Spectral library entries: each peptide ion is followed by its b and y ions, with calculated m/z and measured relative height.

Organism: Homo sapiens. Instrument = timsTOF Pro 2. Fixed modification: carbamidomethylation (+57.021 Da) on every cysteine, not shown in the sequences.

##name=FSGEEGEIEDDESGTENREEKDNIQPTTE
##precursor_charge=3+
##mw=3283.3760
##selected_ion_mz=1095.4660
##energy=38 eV
	421.172 <88> = b4
	447.209 <78> = y4
	550.214 <95> = b5
	575.267 <92> = y5
	607.236 <49> = b6
	736.278 <60> = b7
	787.376 <67> = y13^2
	849.362 <73> = b8
	851.898 <38> = y14^2
	974.448 <75> = y17^2
	978.405 <23> = b9
	1038.969 <50> = y18^2
	1045.516 <76> = y9
	1093.432 <81> = b10
	1096.483 <84> = y19^2
	1153.996 <46> = y20^2
	1184.488 <60> = b21^2
	1208.459 <32> = b11
	1218.518 <84> = y21^2
	1275.060 <68> = y22^2
	1419.595 <53> = b25^2
	1432.613 <100> = y25^2

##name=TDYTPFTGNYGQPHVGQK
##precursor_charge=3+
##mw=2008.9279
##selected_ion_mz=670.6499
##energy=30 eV
	217.082 <65> = b2
	568.320 <82> = y5
	765.378 <100> = y14^2
	826.362 <52> = b7
	1184.581 <40> = y11

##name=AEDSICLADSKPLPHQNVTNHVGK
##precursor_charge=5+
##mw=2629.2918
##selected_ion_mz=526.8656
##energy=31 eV
	303.203 <36> = y3
	316.114 <86> = b3
	403.146 <100> = b4
	440.262 <38> = y4
	516.230 <24> = b5
	554.305 <36> = y5
	567.294 <33> = y10^2
	615.821 <97> = y11^2
	655.352 <30> = y6
	672.363 <35> = y12^2
	720.889 <41> = y13^2
	754.421 <33> = y7
	784.936 <53> = y14^2
	868.464 <32> = y8
	885.966 <41> = y16^2
	921.484 <74> = y17^2
	978.026 <27> = y18^2
	996.522 <54> = y9
	1058.042 <26> = y19^2
	1133.581 <17> = y10
	1230.634 <44> = y11
	1440.771 <30> = y13

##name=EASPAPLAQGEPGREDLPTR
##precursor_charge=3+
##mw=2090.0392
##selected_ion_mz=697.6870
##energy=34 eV
	288.119 <27> = b3
	456.209 <24> = b5
	486.303 <53> = y4
	520.778 <59> = y9^2
	601.330 <25> = y5
	613.810 <46> = y11^2
	677.839 <41> = y12^2
	713.358 <27> = y13^2
	730.373 <19> = y6
	818.426 <100> = y15^2
	853.945 <28> = y16^2
	902.471 <94> = y17^2
	945.987 <30> = y18^2

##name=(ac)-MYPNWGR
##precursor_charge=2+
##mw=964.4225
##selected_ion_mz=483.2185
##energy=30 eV
	418.220 <42> = y3
	434.174 <31> = b3
	532.263 <75> = y4
	629.315 <100> = y5
	792.379 <37> = y6

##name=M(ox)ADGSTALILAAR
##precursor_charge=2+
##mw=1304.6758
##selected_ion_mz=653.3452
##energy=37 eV
	317.193 <65> = y3
	334.107 <59> = b3
	391.128 <52> = b4
	430.277 <71> = y4
	478.160 <82> = b5
	543.361 <29> = y5
	650.245 <38> = b7
	656.445 <100> = y6
	727.482 <46> = y7
	763.329 <20> = b8
	828.530 <36> = y8
	915.562 <20> = y9
	972.584 <56> = y10
	989.497 <41> = b10
	1087.611 <30> = y11
	1158.648 <47> = y12

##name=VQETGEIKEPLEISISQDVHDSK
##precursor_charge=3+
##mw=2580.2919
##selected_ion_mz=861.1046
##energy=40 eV
	228.134 <100> = b2
	514.754 <48> = y9^2
	515.246 <63> = b5
	644.289 <36> = b6
	733.891 <48> = b13^2
	915.417 <15> = y8
	941.494 <56> = b17^2
	1034.034 <49> = y18^2
	1062.545 <48> = y19^2
	1113.068 <34> = y20^2
	1115.533 <20> = y10
	1177.590 <38> = y21^2

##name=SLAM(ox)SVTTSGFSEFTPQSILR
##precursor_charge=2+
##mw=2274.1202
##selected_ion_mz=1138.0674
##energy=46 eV
	419.196 <100> = b4
	488.319 <57> = y4
	605.296 <70> = b6
	894.424 <67> = b9
	961.547 <47> = y8
	1468.743 <24> = y13

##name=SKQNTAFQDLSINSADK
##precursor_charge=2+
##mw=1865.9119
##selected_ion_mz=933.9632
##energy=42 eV
	420.209 <100> = y4
	458.236 <54> = b4
	534.252 <61> = y5
	559.283 <36> = b5
	630.321 <45> = b6
	647.336 <85> = y6
	734.368 <100> = y7
	847.452 <59> = y8
	905.448 <48> = b8
	962.479 <43> = y9
	1237.606 <30> = y11